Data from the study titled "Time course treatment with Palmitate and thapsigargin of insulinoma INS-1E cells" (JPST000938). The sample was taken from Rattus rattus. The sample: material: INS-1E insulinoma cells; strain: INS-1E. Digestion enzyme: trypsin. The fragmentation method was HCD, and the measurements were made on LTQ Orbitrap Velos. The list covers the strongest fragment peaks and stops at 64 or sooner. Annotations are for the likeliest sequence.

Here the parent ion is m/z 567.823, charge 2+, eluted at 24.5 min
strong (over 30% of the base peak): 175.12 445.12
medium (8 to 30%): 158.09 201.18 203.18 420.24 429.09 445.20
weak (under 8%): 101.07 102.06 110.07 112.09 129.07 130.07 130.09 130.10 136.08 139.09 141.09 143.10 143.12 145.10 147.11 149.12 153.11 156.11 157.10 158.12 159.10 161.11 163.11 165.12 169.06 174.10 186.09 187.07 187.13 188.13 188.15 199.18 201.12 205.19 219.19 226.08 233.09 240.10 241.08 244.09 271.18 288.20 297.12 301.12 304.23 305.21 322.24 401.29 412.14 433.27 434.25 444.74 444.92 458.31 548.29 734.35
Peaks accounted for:
175.12	y1
158.09	y1-NH3
271.18	y2-NH3
401.29	y3
434.25	b1
112.09	imm(R-NH3)
102.06	imm(E)
548.29	b2
288.20	y2
734.35	b4
305.21	intact tag
Suggested sequence: (itraq8)-ENADIIR 90%; (itraq8)-DQEAVLR 5%
Explained intensity: 21%
Bond coverage: 5 of 6
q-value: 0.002
Precursor neutral mass: 1133.631 Da
Order not fixed by the main ion series: A3-D4